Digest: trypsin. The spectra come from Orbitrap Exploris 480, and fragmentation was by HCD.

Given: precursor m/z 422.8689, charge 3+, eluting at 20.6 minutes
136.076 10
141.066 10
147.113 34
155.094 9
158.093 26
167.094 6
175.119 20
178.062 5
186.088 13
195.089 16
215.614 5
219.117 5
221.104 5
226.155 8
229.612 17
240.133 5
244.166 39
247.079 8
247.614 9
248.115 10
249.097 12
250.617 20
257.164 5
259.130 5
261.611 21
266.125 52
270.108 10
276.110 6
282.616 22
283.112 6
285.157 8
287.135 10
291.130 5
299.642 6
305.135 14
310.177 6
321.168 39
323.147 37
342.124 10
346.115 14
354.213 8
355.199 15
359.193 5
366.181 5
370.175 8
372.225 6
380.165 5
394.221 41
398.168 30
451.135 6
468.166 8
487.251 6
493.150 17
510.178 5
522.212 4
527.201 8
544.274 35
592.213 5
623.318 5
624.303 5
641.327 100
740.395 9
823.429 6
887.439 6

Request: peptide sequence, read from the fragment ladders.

Given a precursor m/z of 422.8689 and a charge of 3+, the neutral mass equals 1265.585 Da.

y series, read from the C-terminus, beginning at water plus a proton (19.018):
y1 147.113: +128.095 = K
y2 244.166: +97.053 = P
y3 372.225: +128.059 = Q
y4 487.251: +115.026 = D
y5 544.274: +57.023 = G
y6 641.327: +97.053 = P
y7 740.395: +99.068 = V
y8 887.439: +147.044 = M(+15.99)
Mass difference, last y ion to MH+: 379.15 = a gap (residues unknown)

The b-ion series, read from the N-terminus, with a start of 1.007 (one proton):
b2 186.088: +185.081 = a gap, perhaps A + N, or G + Q
b4 380.165: +194.077 = a gap, perhaps G + H
b5 527.201: +147.036 = M(+15.99)

Result: (185.081 Da)(194.077 Da)M[Oxidation]VPGDQPK, incomplete where a mass is shown.

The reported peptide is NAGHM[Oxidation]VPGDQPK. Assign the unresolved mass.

185.081: NA, 185.080 by calculation
194.077: GH, 194.080 by calculation
Whole peptide: calculated 1265.582 Da, measured 1265.585.

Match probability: 0.99
Fragment assignments: y1 = 147.113, y2 = 244.166, y3 = 372.225, y4 = 487.251, y5 = 544.274, y6 = 641.327, y6 2+ = 321.168, y7 = 740.395, y8 = 887.439, b2 = 186.088, b4 = 380.165, b5 = 527.201, y2-H2O = 226.155, y3-H2O = 354.213, y3-NH3 = 355.199, y6-H2O = 623.318, y6-NH3 = 624.303, y8-CH4SO = 823.429, b5-NH3 = 510.178, a2 = 158.093, internal AGH = 266.125, internal PGD = 270.108, internal GHM[Oxidation] = 342.124, internal PGDQ = 398.168